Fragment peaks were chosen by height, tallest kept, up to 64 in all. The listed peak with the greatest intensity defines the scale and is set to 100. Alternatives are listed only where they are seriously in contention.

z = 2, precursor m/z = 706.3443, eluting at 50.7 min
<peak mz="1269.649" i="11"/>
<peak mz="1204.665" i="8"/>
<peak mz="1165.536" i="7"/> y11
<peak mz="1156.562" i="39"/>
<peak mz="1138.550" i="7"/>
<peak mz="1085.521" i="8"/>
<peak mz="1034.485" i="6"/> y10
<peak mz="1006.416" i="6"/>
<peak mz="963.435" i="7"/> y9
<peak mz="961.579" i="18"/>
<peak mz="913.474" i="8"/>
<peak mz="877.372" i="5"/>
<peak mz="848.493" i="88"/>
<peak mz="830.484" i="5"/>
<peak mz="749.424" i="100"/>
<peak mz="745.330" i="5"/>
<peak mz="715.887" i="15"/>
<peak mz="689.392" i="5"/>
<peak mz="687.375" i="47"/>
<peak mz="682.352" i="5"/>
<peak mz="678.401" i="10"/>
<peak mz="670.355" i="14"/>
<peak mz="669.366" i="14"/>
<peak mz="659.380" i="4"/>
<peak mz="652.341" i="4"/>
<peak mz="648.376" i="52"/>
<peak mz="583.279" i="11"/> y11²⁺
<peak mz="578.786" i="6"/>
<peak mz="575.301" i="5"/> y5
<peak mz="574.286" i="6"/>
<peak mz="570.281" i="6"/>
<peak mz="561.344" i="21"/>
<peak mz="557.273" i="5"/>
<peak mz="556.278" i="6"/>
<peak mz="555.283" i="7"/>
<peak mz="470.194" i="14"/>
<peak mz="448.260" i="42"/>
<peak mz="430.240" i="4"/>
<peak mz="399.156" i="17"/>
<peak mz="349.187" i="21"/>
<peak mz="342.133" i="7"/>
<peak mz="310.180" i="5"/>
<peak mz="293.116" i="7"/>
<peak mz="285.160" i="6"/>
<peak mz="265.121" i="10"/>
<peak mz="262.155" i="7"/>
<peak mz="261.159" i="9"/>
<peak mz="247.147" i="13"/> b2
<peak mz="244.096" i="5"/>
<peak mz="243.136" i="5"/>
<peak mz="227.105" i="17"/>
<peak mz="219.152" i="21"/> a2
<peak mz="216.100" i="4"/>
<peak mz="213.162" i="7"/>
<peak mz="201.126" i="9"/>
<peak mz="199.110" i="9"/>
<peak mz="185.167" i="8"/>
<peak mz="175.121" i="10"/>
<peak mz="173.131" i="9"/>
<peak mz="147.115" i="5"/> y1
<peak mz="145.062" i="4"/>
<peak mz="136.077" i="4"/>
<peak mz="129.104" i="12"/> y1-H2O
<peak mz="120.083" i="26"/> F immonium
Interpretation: FVMAGAMEAEIDK (90%)
Molecular formula: C61H98N14O20S2 | Calculated mass: 1410.6523 Da | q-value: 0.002 | Protein match: Transcriptional regulator MraZ (mraZ, A0ABM9UYZ5) | Position in protein: 71-83 | Taxon: Leuconostoc gasicomitatum | Order not fixed by the main ion series: F1-V2, G5-E8, A9-D12

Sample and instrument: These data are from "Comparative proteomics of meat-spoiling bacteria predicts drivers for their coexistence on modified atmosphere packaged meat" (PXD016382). The digestion used trypsin. MS instrument: Q Exactive HF-X | fragmentation: HCD.